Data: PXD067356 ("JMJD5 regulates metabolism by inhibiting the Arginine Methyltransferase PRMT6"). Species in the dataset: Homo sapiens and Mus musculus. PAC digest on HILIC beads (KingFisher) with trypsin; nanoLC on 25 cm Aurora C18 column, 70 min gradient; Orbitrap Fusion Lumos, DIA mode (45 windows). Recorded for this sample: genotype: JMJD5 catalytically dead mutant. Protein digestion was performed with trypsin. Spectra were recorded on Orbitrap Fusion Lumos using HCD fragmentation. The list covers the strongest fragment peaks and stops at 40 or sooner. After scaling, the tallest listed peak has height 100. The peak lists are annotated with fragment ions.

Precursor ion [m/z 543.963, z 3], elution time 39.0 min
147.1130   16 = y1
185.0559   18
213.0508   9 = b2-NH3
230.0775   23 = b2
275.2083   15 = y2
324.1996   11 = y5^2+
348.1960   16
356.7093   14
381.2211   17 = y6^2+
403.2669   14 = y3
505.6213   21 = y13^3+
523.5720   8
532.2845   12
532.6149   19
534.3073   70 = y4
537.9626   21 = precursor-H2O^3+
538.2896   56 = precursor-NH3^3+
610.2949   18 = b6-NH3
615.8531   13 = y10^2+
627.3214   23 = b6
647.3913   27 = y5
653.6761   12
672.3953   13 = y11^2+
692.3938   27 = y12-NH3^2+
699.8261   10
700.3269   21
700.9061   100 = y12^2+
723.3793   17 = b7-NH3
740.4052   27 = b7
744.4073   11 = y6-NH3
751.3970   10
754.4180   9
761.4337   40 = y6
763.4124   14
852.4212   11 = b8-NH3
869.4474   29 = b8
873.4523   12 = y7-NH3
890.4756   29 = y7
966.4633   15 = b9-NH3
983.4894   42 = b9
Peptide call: DNGLRAIENLMQKK
Match confidence: 99%
Competing matches: none
PTMs: none
Chemical formula: C68H120N22O22S
Matched intensity: 82%
Bonds covered: 12 of 13
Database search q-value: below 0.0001
Observed mass: 1628.867 Da